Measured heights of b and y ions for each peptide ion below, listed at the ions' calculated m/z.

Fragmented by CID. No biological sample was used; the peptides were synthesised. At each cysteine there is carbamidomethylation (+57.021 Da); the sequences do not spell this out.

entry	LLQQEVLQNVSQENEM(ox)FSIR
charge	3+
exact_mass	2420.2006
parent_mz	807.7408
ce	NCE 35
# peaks
1) 261.6554 : 69 y4++
2) 288.2030 : 92 y2
3) 335.1731 : 23 y5++
4) 355.2340 : 34 b3
5) 375.2350 : 115 y3
6) 399.6944 : 23 y6++
7) 456.7158 : 23 y7++
8) 483.2926 : 34 b4
9) 521.2371 : 46 y8++
10) 522.3035 : 149 y4
11) 585.2664 : 57 y9++
12) 612.3351 : 126 b5
13) 628.7824 : 207 y10++
14) 669.3389 : 92 y5
15) 678.3167 : 264 y11++
16) 711.4036 : 287 b6
17) 735.3381 : 253 y12++
18) 798.3815 : 1000 y6
19) 799.3674 : 816 y13++
20) 824.4876 : 207 b7
21) 855.9094 : 356 y14++
22) 905.4436 : 69 y15++
23) 912.4244 : 172 y7
24) 952.5462 : 218 b8
25) 969.9649 : 92 y16++
26) 1033.9943 : 80 y17++
27) 1041.4669 : 172 y8
28) 1066.5891 : 103 b9
29) 1098.0236 : 34 y18++
30) 1154.5656 : 69 y19++
31) 1165.6576 : 184 b10
32) 1169.5255 : 46 y9
33) 1252.6896 : 126 b11
34) 1256.5576 : 149 y10
35) 1355.6260 : 80 y11
36) 1380.7482 : 23 b12
37) 1469.6689 : 34 y12
38) 1509.7908 : 11 b13

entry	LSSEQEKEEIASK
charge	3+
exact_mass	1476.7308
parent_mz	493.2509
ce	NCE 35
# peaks
1) 201.1234 : 60 b2
2) 418.2660 : 10 y4
3) 531.2773 : 30 y9++
4) 595.7986 : 30 y10++
5) 639.3146 : 1000 y11++
6) 674.2991 : 60 b6
7) 676.3512 : 10 y6
8) 682.8306 : 470 y12++

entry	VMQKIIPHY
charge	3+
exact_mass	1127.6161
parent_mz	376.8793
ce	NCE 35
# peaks
1) 182.0812 : 50 y1
2) 208.6001 : 10 y3++
3) 231.1162 : 90 b2
4) 265.1421 : 10 y4++
5) 300.6805 : 50 b5++
6) 319.1401 : 30 y2
7) 321.6841 : 20 y5++
8) 357.2226 : 120 b6++
9) 359.1747 : 60 b3
10) 385.7316 : 10 y6++
11) 416.1928 : 430 y3
12) 449.7609 : 350 y7++
13) 474.2784 : 70 b8++
14) 487.2697 : 40 b4
15) 515.2811 : 1000 y8++
16) 529.2769 : 80 y4
17) 600.3538 : 100 b5
18) 642.3610 : 30 y5

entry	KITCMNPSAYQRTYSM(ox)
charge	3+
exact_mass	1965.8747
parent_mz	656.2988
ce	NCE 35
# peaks
1) 253.0853 : 120 y2
2) 343.2340 : 20 b3
3) 374.6777 : 20 b6++
4) 401.1816 : 30 y6++
5) 416.1486 : 70 y3
6) 423.2040 : 30 b7++
7) 466.7201 : 40 b8++
8) 482.7133 : 90 y7++
9) 502.2386 : 60 b9++
10) 503.2646 : 30 b4
11) 517.1963 : 100 y4
12) 518.2318 : 80 y8++
13) 561.7479 : 40 y9++
14) 583.7703 : 120 b10++
15) 610.2742 : 150 y10++
16) 634.3051 : 260 b5
17) 647.7996 : 300 b11++
18) 667.2957 : 10 y11++
19) 673.2974 : 150 y5
20) 725.8501 : 270 b12++
21) 732.8159 : 20 y12++
22) 748.3480 : 100 b6
23) 776.3740 : 280 b13++
24) 801.3560 : 140 y6
25) 812.8313 : 20 y13++
26) 845.4008 : 20 b7
27) 857.9056 : 1000 b14++
28) 863.3551 : 40 y14++
29) 901.4216 : 540 b15++
30) 919.8972 : 100 y15++
31) 932.4329 : 50 b8
32) 964.4193 : 120 y7
33) 1003.4700 : 110 b9
34) 1035.4564 : 70 y8
35) 1122.4884 : 10 y9
36) 1166.5333 : 30 b10

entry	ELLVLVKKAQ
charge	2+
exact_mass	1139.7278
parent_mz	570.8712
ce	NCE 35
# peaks
1) 218.1135 : 80 y2
2) 243.1339 : 340 b2
3) 343.7316 : 100 y6++
4) 346.2085 : 310 y3
5) 356.2180 : 450 b3
6) 393.2658 : 170 y7++
7) 449.8078 : 630 y8++
8) 455.2864 : 320 b4
9) 462.3181 : 30 b8++
10) 474.3035 : 460 y4
11) 497.8366 : 220 b9++
12) 506.3499 : 300 y9++
13) 573.3719 : 30 y5
14) 667.4389 : 90 b6
15) 686.4559 : 1000 y6
16) 785.5244 : 480 y7
17) 795.5339 : 40 b7
18) 898.6084 : 150 y8
19) 923.6288 : 90 b8
20) 994.6660 : 310 b9

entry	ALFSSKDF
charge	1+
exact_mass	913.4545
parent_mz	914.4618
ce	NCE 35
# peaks
1) 332.1969 : 40 b3
2) 409.2082 : 130 y3
3) 419.2289 : 60 b4
4) 496.2402 : 120 y4
5) 506.2609 : 120 b5
6) 583.2722 : 200 y5
7) 634.3559 : 180 b6
8) 730.3406 : 280 y6
9) 749.3828 : 1000 b7
10) 843.4247 : 20 y7